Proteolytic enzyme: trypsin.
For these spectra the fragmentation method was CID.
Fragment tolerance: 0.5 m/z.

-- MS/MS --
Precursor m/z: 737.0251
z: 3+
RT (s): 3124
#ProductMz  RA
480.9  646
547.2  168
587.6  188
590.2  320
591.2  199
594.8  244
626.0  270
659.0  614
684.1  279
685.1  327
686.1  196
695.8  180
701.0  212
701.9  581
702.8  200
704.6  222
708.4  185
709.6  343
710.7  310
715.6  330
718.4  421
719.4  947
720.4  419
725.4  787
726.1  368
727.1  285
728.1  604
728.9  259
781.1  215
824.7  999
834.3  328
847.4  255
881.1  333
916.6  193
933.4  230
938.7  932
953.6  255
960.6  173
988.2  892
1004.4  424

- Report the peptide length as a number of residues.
  19 residues in total.

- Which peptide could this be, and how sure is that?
  SFVDISKEDLDLGDKNEER
Confidence: high

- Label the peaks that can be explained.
  y4 at 547.2 | y10(2+) at 594.8 | y13(2+) at 781.1 | y14(2+) at 824.7 | y7 at 847.4 | y15(2+) at 881.1 | y16(2+) at 938.7 | b17(2+) at 953.6 | y8 at 960.6 | y17(2+) at 988.2

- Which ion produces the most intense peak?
  m/z 824.7 represents y14(2+), namely the last 14 residues (SKEDLDLGDKNEER), charge 2+.